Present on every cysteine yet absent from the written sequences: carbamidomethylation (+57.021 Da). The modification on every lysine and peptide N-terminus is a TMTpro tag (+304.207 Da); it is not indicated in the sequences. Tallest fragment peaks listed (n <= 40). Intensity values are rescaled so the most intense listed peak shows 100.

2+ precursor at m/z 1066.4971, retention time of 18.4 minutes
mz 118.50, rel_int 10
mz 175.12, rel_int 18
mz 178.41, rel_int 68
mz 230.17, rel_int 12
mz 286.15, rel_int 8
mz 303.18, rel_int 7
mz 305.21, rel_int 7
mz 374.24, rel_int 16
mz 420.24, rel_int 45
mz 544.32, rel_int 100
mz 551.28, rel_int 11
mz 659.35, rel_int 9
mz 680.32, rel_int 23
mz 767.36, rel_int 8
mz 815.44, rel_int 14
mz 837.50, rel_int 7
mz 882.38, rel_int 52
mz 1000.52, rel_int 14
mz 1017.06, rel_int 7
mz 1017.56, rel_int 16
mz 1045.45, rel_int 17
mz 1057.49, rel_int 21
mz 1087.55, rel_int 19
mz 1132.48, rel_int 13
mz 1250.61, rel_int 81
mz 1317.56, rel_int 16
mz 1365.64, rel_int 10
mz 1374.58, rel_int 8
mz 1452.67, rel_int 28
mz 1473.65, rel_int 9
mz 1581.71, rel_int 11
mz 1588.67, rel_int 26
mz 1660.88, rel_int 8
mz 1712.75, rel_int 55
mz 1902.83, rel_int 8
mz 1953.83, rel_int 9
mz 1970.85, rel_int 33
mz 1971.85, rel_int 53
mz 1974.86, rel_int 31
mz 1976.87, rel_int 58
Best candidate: DMESDYSGQGVDQLQR
Probability: 0.99
Modifications: only the fixed ones | Molecular formula: C81[13C]7H139N23[15N]2O34S | Mass error: -0.8 ppm | Cleavages seen: 13 of 15 | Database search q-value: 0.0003 | From protein: Thymidylate synthase (TYMS, P04818) | Position in protein: 148-163 | Organism: Homo sapiens | Observed mass: 2130.980 Da
Fragment annotation: 175.12 = y1 | 303.18 = y2 | 544.32 = y4 | 659.35 = y5 | 815.44 = y7 | 1000.52 = y9 | 1087.55 = y10 | 1250.61 = y11 | 1365.64 = y12 | 1452.67 = y13 | 1581.71 = y14 | 1712.75 = y15 | 420.24 = b1 | 551.28 = b2 | 680.32 = b3 | 767.36 = b4 | 882.38 = b5 | 1045.45 = b6 | 1132.48 = b7 | 1317.56 = b9 | 1374.58 = b10 | 1473.65 = b11 | 1588.67 = b12 | 286.15 = y2-NH3 | 1057.49 = precursor-H2O^2 | 305.21 = cleaved tag

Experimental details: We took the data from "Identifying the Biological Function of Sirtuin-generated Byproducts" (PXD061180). In terms of species, the sample is from Homo sapiens. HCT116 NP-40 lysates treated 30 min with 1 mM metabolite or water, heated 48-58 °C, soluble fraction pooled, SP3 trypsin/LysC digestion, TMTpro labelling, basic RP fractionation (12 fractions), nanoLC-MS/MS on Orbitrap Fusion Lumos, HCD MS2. Recorded for this sample: strain: HCT116; material: cell lysate; extract: soluble fraction after 48-58 °C heat gradient; multiplexed treatments: water control, O-acetyl-ADP-ribose, ADP-ribose, nicotinamide, NAD, AMP (1 mM each). For digestion, trypsin was used. Acquisition details: instrument Orbitrap Fusion Lumos, fragmentation HCD.